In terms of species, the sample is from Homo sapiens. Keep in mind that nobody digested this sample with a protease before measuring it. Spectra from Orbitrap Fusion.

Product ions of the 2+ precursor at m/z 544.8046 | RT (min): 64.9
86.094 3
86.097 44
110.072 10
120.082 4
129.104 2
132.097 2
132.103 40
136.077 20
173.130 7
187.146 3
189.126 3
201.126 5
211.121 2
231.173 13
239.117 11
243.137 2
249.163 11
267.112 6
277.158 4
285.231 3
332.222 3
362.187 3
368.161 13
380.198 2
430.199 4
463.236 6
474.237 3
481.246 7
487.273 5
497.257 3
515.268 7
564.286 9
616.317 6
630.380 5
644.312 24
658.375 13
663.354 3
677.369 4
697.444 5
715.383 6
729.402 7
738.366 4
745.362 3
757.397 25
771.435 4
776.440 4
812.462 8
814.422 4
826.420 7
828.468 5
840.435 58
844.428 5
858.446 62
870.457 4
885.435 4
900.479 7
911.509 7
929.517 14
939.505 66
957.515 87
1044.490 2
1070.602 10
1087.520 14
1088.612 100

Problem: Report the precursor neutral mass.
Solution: It is 1087.595 Da, since (m/z − 1.00728) × 2 gives that value.

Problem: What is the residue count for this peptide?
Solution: 9 amino acid residues.

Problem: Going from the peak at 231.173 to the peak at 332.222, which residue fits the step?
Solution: The interval measures 101.049 and matches threonine (T), residue mass 101.048.

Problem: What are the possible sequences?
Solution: YITHEITVL (prob. 99%)

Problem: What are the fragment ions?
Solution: {"y1": 132.103, "y2": 231.173, "y3": 332.222, "y7": 812.462, "b2": 277.158, "b4": 515.268, "b5": 644.312, "b6": 757.397, "b7": 858.446, "b8": 957.515, "b4-H2O": 497.257, "b7-H2O": 840.435, "b8-H2O": 939.505, "a2": 249.163, "a4": 487.273, "a5": 616.317, "a6": 729.402, "a8": 929.517, "p": 1088.612, "internal-TV-CO": 173.130, "internal-TV": 201.126, "internal-TH-CO": 211.121, "internal-TH": 239.117, "internal-EI": 243.137, "internal-HE": 267.112, "internal-HEI-H2O": 362.187, "internal-THE": 368.161, "internal-HEI": 380.198, "internal-ITHE": 481.246, "imm L/I": 86.097, "imm H": 110.072, "imm Y": 136.077}

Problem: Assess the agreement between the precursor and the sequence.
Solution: Calculated m/z 544.8030 implies an error of +3.0 ppm.

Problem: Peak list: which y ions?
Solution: y1, y2, y3 and y7.